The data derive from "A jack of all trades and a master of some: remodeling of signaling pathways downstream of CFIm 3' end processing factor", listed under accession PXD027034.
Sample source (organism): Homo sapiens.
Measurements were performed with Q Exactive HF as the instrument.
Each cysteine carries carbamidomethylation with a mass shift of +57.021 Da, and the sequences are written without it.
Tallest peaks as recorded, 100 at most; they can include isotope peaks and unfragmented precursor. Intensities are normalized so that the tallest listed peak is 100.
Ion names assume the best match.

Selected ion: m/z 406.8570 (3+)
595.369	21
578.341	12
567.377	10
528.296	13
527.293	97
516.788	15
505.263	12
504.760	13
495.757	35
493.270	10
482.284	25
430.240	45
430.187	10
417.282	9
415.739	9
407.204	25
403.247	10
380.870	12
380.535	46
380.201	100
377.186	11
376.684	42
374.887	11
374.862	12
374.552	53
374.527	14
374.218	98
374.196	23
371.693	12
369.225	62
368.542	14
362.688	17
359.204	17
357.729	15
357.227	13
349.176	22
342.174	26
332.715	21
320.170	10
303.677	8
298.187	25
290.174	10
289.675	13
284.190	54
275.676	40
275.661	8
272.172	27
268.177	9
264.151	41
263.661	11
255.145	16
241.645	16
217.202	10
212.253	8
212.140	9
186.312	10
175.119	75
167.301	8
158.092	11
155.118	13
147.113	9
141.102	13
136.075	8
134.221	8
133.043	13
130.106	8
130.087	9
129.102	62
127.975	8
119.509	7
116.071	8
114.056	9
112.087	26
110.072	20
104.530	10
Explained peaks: no ion series assigned
Proposed peptide: unknown
Observed mass: 1217.549 Da